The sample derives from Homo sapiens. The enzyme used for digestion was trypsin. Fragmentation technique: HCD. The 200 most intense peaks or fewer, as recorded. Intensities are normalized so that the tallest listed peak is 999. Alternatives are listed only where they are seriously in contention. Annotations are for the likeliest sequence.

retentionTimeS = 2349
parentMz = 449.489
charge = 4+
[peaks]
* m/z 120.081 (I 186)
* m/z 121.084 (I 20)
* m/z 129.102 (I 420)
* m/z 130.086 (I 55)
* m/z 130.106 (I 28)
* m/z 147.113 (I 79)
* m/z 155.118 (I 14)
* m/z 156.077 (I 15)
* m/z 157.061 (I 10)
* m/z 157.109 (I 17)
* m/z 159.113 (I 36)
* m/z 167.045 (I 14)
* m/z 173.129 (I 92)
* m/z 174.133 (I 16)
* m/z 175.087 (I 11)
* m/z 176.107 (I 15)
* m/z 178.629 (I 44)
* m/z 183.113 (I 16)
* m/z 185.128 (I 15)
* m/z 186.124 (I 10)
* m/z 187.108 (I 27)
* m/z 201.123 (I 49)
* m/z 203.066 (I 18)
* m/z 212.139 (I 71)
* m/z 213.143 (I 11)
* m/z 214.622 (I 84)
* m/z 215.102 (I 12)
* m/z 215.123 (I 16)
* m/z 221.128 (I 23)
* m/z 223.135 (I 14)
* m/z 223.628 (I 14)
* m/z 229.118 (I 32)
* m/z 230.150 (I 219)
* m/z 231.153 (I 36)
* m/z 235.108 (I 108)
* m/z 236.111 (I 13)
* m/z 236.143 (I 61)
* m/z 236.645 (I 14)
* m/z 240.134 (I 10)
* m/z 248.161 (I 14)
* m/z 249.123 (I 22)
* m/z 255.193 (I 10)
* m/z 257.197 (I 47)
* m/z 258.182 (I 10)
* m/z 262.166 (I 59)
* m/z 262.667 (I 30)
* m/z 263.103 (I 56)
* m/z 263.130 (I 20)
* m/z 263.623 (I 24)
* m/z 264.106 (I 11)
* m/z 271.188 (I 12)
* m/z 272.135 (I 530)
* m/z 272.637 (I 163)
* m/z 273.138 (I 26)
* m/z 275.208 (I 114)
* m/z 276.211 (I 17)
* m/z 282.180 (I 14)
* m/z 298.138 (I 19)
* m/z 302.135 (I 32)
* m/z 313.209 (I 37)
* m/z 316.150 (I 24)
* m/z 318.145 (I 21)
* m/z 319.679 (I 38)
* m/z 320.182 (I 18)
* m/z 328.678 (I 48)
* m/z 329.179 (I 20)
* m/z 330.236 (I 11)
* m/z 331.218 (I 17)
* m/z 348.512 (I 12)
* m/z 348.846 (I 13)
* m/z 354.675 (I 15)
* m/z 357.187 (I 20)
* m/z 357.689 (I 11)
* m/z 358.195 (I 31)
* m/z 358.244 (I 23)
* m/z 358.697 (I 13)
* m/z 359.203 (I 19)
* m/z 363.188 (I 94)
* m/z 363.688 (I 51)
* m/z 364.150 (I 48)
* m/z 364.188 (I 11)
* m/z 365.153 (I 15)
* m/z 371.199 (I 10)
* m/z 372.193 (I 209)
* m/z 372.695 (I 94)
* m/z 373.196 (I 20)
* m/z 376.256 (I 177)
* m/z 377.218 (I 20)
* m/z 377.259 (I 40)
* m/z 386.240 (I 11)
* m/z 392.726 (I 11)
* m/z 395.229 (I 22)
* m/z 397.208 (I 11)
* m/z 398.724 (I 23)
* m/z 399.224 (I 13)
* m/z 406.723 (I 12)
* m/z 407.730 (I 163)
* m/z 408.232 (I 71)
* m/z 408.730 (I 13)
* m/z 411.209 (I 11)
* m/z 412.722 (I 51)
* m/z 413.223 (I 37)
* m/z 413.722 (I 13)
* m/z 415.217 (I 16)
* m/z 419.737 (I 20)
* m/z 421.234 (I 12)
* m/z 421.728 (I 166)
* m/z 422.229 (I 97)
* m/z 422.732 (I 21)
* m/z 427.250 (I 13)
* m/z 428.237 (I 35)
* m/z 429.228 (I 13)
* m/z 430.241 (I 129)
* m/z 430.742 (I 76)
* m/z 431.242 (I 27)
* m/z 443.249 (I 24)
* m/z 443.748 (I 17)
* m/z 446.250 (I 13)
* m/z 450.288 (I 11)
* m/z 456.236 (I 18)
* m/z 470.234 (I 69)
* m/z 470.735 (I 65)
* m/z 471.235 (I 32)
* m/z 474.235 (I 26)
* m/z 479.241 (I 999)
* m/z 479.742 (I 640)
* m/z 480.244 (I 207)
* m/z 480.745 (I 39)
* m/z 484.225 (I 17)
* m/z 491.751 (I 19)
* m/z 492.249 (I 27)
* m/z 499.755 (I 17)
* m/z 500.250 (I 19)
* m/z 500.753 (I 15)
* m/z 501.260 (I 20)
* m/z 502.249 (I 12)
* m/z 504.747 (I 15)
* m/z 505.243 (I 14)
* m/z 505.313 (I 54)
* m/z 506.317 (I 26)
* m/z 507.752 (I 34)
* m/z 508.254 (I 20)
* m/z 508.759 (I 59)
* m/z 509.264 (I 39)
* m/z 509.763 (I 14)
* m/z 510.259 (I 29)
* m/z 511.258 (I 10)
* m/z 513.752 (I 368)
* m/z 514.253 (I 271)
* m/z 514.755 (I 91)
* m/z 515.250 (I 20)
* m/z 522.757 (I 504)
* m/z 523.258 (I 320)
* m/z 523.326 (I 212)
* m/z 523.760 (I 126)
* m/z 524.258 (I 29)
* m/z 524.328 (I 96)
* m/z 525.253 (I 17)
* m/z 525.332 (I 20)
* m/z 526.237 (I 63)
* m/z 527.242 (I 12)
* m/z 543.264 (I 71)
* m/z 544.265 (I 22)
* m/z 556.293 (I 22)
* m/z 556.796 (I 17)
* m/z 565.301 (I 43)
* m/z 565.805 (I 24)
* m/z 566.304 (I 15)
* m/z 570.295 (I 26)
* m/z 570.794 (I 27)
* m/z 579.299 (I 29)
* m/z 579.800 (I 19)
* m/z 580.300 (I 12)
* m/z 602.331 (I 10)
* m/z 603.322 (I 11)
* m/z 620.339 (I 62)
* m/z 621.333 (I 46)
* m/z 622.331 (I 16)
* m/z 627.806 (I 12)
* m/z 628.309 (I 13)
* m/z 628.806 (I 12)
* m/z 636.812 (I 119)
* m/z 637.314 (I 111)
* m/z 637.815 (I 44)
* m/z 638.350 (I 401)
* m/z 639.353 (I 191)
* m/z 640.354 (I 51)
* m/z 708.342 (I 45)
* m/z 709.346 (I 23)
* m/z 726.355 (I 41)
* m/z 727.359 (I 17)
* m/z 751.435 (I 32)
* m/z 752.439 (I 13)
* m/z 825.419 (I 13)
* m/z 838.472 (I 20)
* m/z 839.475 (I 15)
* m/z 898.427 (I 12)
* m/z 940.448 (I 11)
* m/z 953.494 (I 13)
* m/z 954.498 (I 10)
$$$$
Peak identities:
147.11,y_1 +K
275.21,y_2 +K
376.26,y_3 +T
523.33,y_4 +F
262.17,y_4 2+
638.35,y_5 +D
319.68,y_5 2+
751.44,y_6 +L
838.47,y_7 +S
419.74,y_7 2+
953.49,y_8 +D
313.21,b_2 +RR
157.11,b_2 2+
428.24,b_3 +D
214.62,b_3 2+
543.26,b_4 +D
272.14,b_4 2+
328.68,b_5 2+ +I
372.19,b_6 2+ +S
421.73,b_7 2+ +V
479.24,b_8 2+ +D
522.76,b_9 2+ +S
579.30,b_10 2+ +L
636.81,b_11 2+ +D
129.10,y_1-H2O
130.09,y_1-NH3
257.20,y_2-H2O
258.18,y_2-NH3
358.24,y_3-H2O
505.31,y_4-H2O
620.34,y_5-H2O
411.21,b_3-NH3
525.25,b_4-H2O
526.24,b_4-NH3
263.13,b_4-H2O 2+
263.62,b_4-NH3 2+
726.36,b_6-NH3
363.19,b_6-H2O 2+
825.42,b_7-NH3
412.72,b_7-H2O 2+
940.45,b_8-NH3
470.23,b_8-H2O 2+
513.75,b_9-H2O 2+
627.81,b_11-H2O 2+
159.11,int. SV-CO
173.13,int. IS-CO
183.11,int. IS-H2O
187.11,int. SV
201.12,int. IS
203.07,int. DS
212.14,int. TK-H2O
215.10,int. VD
221.13,int. FT-CO
229.12,int. DI
230.15,int. TK
235.11,int. DF-CO
249.12,int. FT
263.10,int. DF
298.14,int. DIS-H2O
302.14,int. SVD
316.15,int. DIS
364.15,int. DFT
377.22,int. FTK
415.22,int. DISV
500.25,int. RDDI
120.08,imm. F
121.08,imm. F iso1
130.11,y_1-H2O iso1
174.13,int. IS-CO iso1
213.14,int. TK-H2O iso1
215.12,b_3 2+ iso1
231.15,int. TK iso1
236.11,int. DF-CO iso1
262.67,y_4 2+ iso1
264.11,int. DF iso1
272.64,b_4 2+ iso1
273.14,b_4 2+ iso2
276.21,y_2 iso1
320.18,y_5 2+ iso1
329.18,b_5 2+ iso1
363.69,b_6-H2O 2+ iso1
364.19,b_6-H2O 2+ iso2
365.15,int. DFT iso1
372.70,b_6 2+ iso1
373.20,b_6 2+ iso2
377.26,y_3 iso1
413.22,b_7-H2O 2+ iso1
413.72,b_7-H2O 2+ iso2
422.23,b_7 2+ iso1
422.73,b_7 2+ iso2
470.74,b_8-H2O 2+ iso1
471.24,b_8-H2O 2+ iso2
479.74,b_8 2+ iso1
480.24,b_8 2+ iso2
480.75,b_8 2+ iso3
506.32,y_4-H2O iso1
514.25,b_9-H2O 2+ iso1
514.76,b_9-H2O 2+ iso2
523.26,b_9 2+ iso1
523.76,b_9 2+ iso2
524.26,b_9 2+ iso3
524.33,y_4 iso1
525.33,y_4 iso2
527.24,b_4-NH3 iso1
544.27,b_4 iso1
579.80,b_10 2+ iso1
580.30,b_10 2+ iso2
628.31,b_11-H2O 2+ iso1
628.81,b_11-H2O 2+ iso2
637.31,b_11 2+ iso1
637.82,b_11 2+ iso2
639.35,y_5 iso1
640.35,y_5 iso2
727.36,b_6-NH3 iso1
752.44,y_6 iso1
839.48,y_7 iso1
954.50,y_8 iso1
Hits:
- RRDDISVDSLDFTKK (99%)
Modified residues: none
Molecular formula: C76H127N23O27
Calculated monoisotopic mass: 1793.9272 Da
Protein: Serine/threonine-protein phosphatase 2A 55 kDa regulatory subunit B gamma isoform (PPP2R2C, Q9Y2T4)
Protein's organism: Homo sapiens
Order taken from the database: none